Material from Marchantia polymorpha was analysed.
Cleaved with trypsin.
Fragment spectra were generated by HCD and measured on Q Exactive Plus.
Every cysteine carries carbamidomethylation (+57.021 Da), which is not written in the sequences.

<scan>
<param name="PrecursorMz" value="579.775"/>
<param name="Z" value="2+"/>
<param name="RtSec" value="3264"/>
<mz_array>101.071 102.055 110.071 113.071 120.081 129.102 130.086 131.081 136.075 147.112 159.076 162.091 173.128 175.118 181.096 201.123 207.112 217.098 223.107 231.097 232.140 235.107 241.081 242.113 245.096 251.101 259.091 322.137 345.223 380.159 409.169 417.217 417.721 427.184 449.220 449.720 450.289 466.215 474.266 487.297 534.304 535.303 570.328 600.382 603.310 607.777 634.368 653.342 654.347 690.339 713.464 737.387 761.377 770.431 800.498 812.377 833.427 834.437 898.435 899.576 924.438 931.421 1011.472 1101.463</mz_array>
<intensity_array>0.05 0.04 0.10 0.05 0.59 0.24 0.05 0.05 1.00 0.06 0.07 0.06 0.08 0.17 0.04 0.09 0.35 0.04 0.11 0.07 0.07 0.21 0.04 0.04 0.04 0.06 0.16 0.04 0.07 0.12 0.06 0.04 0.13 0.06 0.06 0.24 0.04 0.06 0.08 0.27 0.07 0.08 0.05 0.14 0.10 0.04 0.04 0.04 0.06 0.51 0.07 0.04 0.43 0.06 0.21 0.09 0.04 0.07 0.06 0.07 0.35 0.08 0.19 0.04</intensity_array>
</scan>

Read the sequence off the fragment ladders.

Precursor m/z 579.775 at 2+ works out to 1157.535 Da neutral mass.

y series, C-terminal end first, starting from the mass of water plus a proton (19.018):
y1 175.118: +156.100 = R
y2 232.140: +57.022 = G
y3 345.223: +113.083 = L/I
y4 474.266: +129.043 = E
y5 603.310: +129.044 = E
y6 690.339: +87.029 = S
y7 761.377: +71.038 = A
y8 924.438: +163.061 = Y
y9 1011.472: +87.034 = S
End of the y ladder to MH+: 147.07 = F

Result: FSYASEELGR, 1157.535 Da (calculated). Telling L from I takes more than these masses.

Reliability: 0.99
Peak identities:
102.055	imm E
120.081	imm F
131.081	internal AS-CO
136.075	imm Y
159.076	internal AS
175.118	y1
207.112	a2
217.098	b2-H2O
223.107	internal SY-CO
231.097	internal EE-CO
232.140	y2
235.107	b2
241.081	internal EE-H2O
251.101	internal SY
259.091	internal EE
322.137	internal SYA
345.223	y3
380.159	b3-H2O
409.169	internal SYAS
474.266	y4
603.310	y5
690.339	y6
761.377	y7
924.438	y8
1011.472	y9